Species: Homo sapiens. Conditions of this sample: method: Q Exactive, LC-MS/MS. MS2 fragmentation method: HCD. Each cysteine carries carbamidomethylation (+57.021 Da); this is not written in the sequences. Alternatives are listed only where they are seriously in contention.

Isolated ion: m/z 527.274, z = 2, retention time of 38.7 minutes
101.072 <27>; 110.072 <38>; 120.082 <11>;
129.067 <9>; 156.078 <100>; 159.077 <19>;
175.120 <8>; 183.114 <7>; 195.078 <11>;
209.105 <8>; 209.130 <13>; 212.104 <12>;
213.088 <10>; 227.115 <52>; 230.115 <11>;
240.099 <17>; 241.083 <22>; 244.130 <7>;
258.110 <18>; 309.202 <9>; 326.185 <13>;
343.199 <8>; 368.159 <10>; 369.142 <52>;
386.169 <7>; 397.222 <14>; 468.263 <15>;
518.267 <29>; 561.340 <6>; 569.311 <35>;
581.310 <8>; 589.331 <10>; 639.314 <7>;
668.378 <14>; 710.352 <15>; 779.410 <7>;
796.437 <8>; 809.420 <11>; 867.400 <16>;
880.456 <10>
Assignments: a1 = 101.07, imm H = 110.07, y1 = 156.08, y2-H2O = 209.11, y2 = 227.12, a2 = 230.12, b2-H2O = 240.10, b2-NH3 = 241.08, internal-TAA = 244.13, b2 = 258.11, y3 = 326.19, internal-VTAA = 343.20, b3-H2O = 368.16, b3-NH3 = 369.14, b3 = 386.17, y4 = 397.22, y5 = 468.26, p-H2O++ = 518.27, y6 = 569.31, b6-H2O = 639.31, y7 = 668.38, b7-H2O = 710.35, y8-NH3 = 779.41, y8 = 796.44, b8-H2O = 809.42, b9-H2O = 880.46
ID: QEQVTAAVAH - confident
PTMs: none | Elemental formula: C44H72N14O16 | Matched intensity: 79% | Protein match: Calcium homeostasis endoplasmic reticulum protein (CHERP, Q8IWX8) | Protein positions: 128-137 | Organism: Homo sapiens | Measured neutral mass: 1052.533 Da | Stretches of unproven order: Q1-E2